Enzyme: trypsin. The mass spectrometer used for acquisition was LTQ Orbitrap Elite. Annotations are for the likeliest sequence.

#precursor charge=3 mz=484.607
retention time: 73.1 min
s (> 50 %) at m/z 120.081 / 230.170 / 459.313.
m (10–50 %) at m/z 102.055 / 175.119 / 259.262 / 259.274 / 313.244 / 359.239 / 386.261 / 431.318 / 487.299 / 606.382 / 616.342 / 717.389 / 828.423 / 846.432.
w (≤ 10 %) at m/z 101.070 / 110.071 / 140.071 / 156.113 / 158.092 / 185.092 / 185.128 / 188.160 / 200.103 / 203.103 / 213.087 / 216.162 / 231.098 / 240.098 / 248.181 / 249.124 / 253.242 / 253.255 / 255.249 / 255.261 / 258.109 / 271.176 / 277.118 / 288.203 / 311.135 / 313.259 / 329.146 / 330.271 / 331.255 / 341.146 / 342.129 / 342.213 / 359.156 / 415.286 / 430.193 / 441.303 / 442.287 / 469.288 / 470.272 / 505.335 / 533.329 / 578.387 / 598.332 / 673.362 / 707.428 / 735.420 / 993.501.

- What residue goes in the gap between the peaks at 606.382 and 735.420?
  The gap equals 129.038 and corresponds to glutamate (E), which has a residue mass of 129.043.

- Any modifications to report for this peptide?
  Yes. Reportable: a TMT 6/10/11-plex tag on K2.

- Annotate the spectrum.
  [(120.081, "immonium F"), (459.313, "b2"), (230.170, "intact tag"), (717.389, "y6"), (175.119, "y1"), (487.299, "y4"), (616.342, "y5"), (102.055, "immonium E"), (606.382, "b3"), (846.432, "y7"), (359.239, "y3"), (431.318, "a2"), (828.423, "y7-H2O"), (249.124, "int FE-CO"), (470.272, "y4-NH3"), (359.156, "int TEQ"), (271.176, "y2-NH3"), (578.387, "a3"), (288.203, "y2"), (993.501, "y8"), (203.103, "int ET-CO"), (213.087, "int ET-H2O"), (158.092, "y1-NH3"), (598.332, "y5-H2O"), (240.098, "int EQ-H2O"), (277.118, "int FE"), (101.070, "immonium Q"), (311.135, "int EQA-H2O"), (231.098, "int ET"), (735.420, "b4"), (258.109, "int EQ"), (342.213, "y3-NH3"), (442.287, "b2-NH3"), (200.103, "int QA"), (505.335, "int K(tmt)F"), (430.193, "int TEQA"), (469.288, "y4-H2O"), (707.428, "a4"), (341.146, "int TEQ-H2O"), (329.146, "int EQA"), (185.128, "int AL"), (441.303, "b2-H2O")]

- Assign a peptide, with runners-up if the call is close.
  TK(tmt)FETEQALR (99%)

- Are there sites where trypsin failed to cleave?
  1 in total, after K2.